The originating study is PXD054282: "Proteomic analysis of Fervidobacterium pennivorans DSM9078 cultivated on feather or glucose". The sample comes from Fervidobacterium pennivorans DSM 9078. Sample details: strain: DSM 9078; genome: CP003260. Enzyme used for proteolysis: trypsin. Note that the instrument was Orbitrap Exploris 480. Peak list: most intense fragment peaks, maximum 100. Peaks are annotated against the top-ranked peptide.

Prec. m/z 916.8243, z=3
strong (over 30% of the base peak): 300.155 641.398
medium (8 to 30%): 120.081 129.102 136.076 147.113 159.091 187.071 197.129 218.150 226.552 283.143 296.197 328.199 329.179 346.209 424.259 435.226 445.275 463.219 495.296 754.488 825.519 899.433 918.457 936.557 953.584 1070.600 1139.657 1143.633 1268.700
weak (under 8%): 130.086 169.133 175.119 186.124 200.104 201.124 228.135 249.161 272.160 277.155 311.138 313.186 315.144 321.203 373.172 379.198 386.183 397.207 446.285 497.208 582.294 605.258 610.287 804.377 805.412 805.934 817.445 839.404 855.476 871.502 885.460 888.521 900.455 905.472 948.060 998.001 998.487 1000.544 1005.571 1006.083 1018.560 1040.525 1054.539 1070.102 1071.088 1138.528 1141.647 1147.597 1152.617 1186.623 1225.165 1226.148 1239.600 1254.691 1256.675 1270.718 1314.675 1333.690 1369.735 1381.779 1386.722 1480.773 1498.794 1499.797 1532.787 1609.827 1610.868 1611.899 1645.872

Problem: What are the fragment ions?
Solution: {"147.11": "y1 +K", "218.15": "y2 +A", "346.21": "y3 +Q", "445.28": "y4 +V", "641.40": "y6 +PV", "321.20": "y6++", "754.49": "y7 +I", "825.52": "y8 +A", "953.58": "y9 +Q", "1139.66": "y10 +W", "1268.70": "y11 +E", "1381.78": "y12 +I", "948.06": "y17++", "1005.57": "y18++ +D", "1070.10": "y19++ +E", "1143.63": "y20++ +F", "1225.17": "y21++ +Y", "187.07": "b2 +AD", "300.16": "b3 +I", "463.22": "b4 +Y", "610.29": "b5 +F", "1138.53": "b10", "1239.60": "b11 +T", "1480.77": "b13 +KI", "1609.83": "b14 +E", "805.41": "b14++", "998.00": "b17++ +WQA", "1054.54": "b18++ +I", "1152.62": "b20++ +PV", "129.10": "y1-H2O", "130.09": "y1-NH3", "201.12": "y2-NH3", "328.20": "y3-H2O", "329.18": "y3-NH3", "936.56": "y9-NH3", "272.16": "a3", "435.23": "a4", "582.29": "a5", "169.13": "internal-PV-CO", "186.12": "internal-GK", "197.13": "internal-PV", "200.10": "internal-QA", "228.14": "internal-VQ", "249.16": "internal-IY-CO", "277.16": "internal-IY", "283.14": "internal-YF-CO", "296.20": "internal-PVV", "311.14": "internal-YF", "313.19": "internal-QAI", "315.14": "internal-WQ", "386.18": "internal-WQA", "424.26": "internal-PVVQ", "495.30": "internal-PVVQA", "120.08": "Imm-F", "136.08": "Imm-Y", "159.09": "Imm-W", "1070.60": "y19++ isotope"}

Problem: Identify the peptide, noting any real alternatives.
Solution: ADIYFEDGKVTKIEWQAIPVVQAK - near certain

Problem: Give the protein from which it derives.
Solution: 5'-nucleotidase/2',3'-cyclic phosphodiesterase-like hydrolase (Ferpe_0915, H9UBY3), residues 259 to 282.

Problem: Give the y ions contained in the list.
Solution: y1, y2, y3, y4, y6, y7, y8, y9, y10, y11, y12, y17, y18, y19, y20 and y21.

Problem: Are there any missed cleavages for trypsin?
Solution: Yes, 2; the enzyme did not cut after K9 and K12.

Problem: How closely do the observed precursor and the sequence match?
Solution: The error is -0.9 ppm, given a calculated m/z of 916.8251.